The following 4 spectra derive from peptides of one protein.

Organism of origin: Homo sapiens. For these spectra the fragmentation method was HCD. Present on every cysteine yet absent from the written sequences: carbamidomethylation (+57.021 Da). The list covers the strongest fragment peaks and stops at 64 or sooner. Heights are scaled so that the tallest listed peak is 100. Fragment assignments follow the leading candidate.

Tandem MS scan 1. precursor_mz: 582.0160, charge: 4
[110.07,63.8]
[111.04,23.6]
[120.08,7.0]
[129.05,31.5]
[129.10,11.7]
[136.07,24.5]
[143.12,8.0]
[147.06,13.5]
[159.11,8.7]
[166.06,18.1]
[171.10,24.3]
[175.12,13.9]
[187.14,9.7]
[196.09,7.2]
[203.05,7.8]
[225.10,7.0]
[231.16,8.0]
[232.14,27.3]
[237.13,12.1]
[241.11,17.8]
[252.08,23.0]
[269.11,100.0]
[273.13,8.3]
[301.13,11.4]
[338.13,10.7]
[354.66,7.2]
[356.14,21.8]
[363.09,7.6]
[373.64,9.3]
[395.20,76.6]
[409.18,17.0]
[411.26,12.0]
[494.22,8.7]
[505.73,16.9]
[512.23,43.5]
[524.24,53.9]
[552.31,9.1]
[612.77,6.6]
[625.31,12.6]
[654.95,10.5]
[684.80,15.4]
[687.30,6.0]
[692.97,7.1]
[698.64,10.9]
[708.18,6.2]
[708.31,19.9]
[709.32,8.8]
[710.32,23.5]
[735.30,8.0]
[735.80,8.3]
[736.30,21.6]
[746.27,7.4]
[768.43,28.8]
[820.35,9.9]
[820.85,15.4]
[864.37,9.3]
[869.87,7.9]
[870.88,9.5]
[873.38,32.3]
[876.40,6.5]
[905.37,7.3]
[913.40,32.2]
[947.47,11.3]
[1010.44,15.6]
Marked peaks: 110.07 imm H, 136.07 imm Y, 175.12 y1, 232.14 y2, 395.20 y3, 505.73 y7 2+, 524.24 y4, 612.77 y9 2+, 684.80 y11 2+, 698.64 b17 3+, 710.32 y5, 873.38 y6, 1010.44 y7
Putative IDs:
1. RM(+15.99)HSVGICGSDVHYWEYGR (90%)

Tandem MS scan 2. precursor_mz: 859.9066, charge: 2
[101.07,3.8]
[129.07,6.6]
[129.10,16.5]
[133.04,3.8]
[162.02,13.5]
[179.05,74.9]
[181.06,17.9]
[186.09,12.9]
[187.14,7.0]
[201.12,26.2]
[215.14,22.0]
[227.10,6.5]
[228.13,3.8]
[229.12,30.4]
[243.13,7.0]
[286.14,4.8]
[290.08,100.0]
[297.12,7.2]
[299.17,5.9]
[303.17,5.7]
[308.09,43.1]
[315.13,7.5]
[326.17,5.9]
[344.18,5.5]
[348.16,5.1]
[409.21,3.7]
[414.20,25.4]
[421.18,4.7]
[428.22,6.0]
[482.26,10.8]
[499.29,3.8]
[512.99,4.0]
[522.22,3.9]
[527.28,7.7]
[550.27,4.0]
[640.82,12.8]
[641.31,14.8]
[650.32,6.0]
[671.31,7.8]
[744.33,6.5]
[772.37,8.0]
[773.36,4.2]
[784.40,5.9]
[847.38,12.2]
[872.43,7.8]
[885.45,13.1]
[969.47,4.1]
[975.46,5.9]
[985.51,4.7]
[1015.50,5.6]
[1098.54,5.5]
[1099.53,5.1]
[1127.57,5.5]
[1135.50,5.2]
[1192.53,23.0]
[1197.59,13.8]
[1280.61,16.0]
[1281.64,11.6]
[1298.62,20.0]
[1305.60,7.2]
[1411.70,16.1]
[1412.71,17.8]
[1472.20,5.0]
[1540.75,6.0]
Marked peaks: 101.07 imm Q, 133.04 imm C(cam), 179.05 y1, 186.09 int(GQ), 187.14 int(TI-CO), 201.12 a2, 215.14 int(TI), 227.10 int(PE), 229.12 b2, 243.13 int(IE), 286.14 b3, 290.08 y2-H2O, 297.12 int(EGQ-H2O), 299.17 int(GQL), 308.09 y2, 315.13 int(EGQ), 326.17 int(PEV), 344.18 int(TIE), 414.20 b4, 421.18 y3, 522.22 y4, 527.28 b5, 640.82 b12-H2O 2+, 641.31 b12-NH3 2+, 744.33 b7, 847.38 y7, 872.43 b8, 969.47 b9, 975.46 y8, 1098.54 b10, 1135.50 y9, 1192.53 y10, 1197.59 b11, 1280.61 b12-H2O, 1281.64 b12-NH3, 1298.62 b12, 1305.60 y11, 1411.70 b13, 1412.71 b13 isotope, 1540.75 b14
Putative IDs:
1. VEGQLGCKPEVTIEC (99%)

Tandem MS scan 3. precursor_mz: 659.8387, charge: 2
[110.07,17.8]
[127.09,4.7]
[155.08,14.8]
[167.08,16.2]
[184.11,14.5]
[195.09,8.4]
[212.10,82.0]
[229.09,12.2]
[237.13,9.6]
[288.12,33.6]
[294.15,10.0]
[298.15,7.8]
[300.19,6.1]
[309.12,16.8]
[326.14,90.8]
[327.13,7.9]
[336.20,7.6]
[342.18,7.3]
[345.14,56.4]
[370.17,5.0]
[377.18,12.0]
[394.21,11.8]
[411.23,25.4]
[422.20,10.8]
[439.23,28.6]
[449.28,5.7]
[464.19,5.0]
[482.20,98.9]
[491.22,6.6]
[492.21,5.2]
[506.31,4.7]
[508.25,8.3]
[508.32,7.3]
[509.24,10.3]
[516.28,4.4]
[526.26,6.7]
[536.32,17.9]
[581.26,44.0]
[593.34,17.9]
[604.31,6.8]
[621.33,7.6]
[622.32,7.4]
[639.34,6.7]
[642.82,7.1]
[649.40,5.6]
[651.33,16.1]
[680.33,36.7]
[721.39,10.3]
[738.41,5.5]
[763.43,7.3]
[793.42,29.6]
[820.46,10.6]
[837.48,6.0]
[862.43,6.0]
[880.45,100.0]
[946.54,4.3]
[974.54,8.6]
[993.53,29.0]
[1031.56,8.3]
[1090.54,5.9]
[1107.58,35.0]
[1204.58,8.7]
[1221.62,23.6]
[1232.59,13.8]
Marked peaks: 110.07 imm H, 127.09 int(GP-CO), 155.08 int(GP), 184.11 a2, 212.10 b2, 229.09 int(NN), 237.13 int(VH), 288.12 y3, 294.15 int(VHG), 298.15 a3, 300.19 int(SLV), 309.12 b3-NH3, 326.14 b3, 327.13 y4-H2O, 336.20 int(VVH), 342.18 int(NNL), 345.14 y4, 411.23 a4, 422.20 b4-NH3, 439.23 b4, 449.28 int(LVVH), 464.19 y5-H2O, 482.20 y5, 508.25 b5-H2O, 509.24 b5-NH3, 516.28 b10 2+, 526.26 b5, 581.26 y6, 621.33 b6-H2O, 639.34 b6, 651.33 parent-NH3 2+, 680.33 y7, 721.39 b7-NH3, 738.41 b7, 793.42 y8, 820.46 b8-NH3, 837.48 b8, 862.43 y9-H2O, 880.45 y9, 946.54 a9, 974.54 b9, 993.53 y10, 1031.56 b10, 1090.54 y11-NH3, 1107.58 y11, 1204.58 y12-NH3, 1221.62 y12
Putative IDs:
1. PNNLSLVVHGPGD (99%)

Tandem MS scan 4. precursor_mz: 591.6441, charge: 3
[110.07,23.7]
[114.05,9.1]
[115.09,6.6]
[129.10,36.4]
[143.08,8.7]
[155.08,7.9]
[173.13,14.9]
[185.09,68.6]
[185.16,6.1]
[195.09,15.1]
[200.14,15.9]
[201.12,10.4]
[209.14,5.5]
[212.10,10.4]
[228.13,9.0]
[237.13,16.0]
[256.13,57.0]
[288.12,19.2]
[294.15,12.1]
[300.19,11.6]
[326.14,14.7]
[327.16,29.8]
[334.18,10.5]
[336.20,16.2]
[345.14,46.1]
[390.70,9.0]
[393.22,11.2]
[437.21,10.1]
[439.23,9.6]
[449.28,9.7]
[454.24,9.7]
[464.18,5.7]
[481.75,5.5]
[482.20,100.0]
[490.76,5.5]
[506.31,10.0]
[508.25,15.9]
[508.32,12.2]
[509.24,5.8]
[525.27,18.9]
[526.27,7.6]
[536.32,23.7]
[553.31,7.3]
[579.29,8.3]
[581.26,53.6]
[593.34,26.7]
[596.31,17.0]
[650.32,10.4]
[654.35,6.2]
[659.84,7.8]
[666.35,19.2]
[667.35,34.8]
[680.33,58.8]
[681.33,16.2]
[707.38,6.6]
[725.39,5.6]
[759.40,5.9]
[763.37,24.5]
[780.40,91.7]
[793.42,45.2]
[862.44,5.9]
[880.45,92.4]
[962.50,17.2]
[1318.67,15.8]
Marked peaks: 110.07 imm H, 114.05 b1, 115.09 int(AA-CO), 143.08 int(AA), 155.08 int(GP), 173.13 int(LS-CO), 185.09 b2, 195.09 int(HG), 200.14 int(AK), 201.12 int(LS), 209.14 int(VH-CO), 212.10 int(PN), 228.13 b5 2+, 237.13 int(VH), 256.13 b3, 288.12 y3, 294.15 int(VHG), 300.19 int(SLV), 326.14 int(PNN), 327.16 b4, 336.20 int(VVH), 345.14 y4, 390.70 b8 2+, 393.22 int(VVHG), 439.23 int(PNNL), 449.28 int(LVVH), 454.24 int(KPNN), 464.18 y5-H2O, 481.75 b10-H2O 2+, 482.20 y5, 490.76 b10 2+, 581.26 y6, 659.84 y13 2+, 666.35 b7, 680.33 y7, 759.40 y15 2+, 763.37 b8-NH3, 780.40 b8, 793.42 y8, 862.44 y9-H2O, 880.45 y9, 962.50 b10-H2O, 1318.67 y13
Putative IDs:
1. (+42.01)-AAAAKPNNLSLVVHGPGD (99%)

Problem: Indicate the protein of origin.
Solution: Sorbitol dehydrogenase (SORD, Q00796).

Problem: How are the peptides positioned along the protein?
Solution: AAAAKPNNLSLVVHGPGD (2-19), PNNLSLVVHGPGD (7-19), RMHSVGICGSDVHYWEYGR (38-56), VEGQLGCKPEVTIEC (236-250).

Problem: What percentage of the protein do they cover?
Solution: Out of 357 residues, 52; that is 15%.